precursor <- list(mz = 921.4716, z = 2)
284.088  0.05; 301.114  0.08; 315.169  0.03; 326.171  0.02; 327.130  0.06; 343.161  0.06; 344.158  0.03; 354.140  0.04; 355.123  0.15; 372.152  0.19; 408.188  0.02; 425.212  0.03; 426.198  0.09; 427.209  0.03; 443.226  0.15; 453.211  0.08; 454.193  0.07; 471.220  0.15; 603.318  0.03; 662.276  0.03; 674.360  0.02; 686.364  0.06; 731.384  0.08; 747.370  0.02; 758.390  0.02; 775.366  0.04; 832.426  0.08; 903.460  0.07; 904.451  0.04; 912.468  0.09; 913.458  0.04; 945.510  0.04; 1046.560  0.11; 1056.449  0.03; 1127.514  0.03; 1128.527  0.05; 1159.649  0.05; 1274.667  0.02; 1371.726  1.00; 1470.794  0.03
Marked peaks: 603.318 is y6; 674.360 is y7 +A; 731.384 is y8 +G; 832.426 is y9 +T; 945.510 is y10 +L; 1046.560 is y11 +T; 1159.649 is y12 +I; 1274.667 is y13 +D; 1371.726 is y14 +P; 686.364 is y14++; 1470.794 is y15 +V; 301.114 is b3 +QGD; 372.152 is b4 +A; 471.220 is b5 +V; 284.088 is b3-NH3; 354.140 is b4-H2O; 355.123 is b4-NH3; 453.211 is b5-H2O; 454.193 is b5-NH3; 344.158 is a4; 443.226 is a5; 912.468 is parent-H2O++; 315.169 is int QSV; 326.171 is int PDI; 343.161 is int GDAV
Suggested sequence: QGDAVPDITLTGAGGQSVR (confident, 99%)
Chemical formula: C76H128N24O29; Taxon: Myxococcus xanthus; Residues the ladder does not order: Q1-D3, G14-R19

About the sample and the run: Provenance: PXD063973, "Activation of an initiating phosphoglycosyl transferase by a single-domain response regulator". Species: Myxococcus xanthus DK 1622. Cells grown exponentially in 1% CTT broth; whole-cell SLS lysis, trypsin digest and DIA, or biotin labelling, streptavidin pull-down and on-bead digest with DDA; nanoLC C18, Orbitrap Exploris 480, HCD. The peptides come from proteins digested with trypsin. Measured on Orbitrap Exploris 480 (HCD).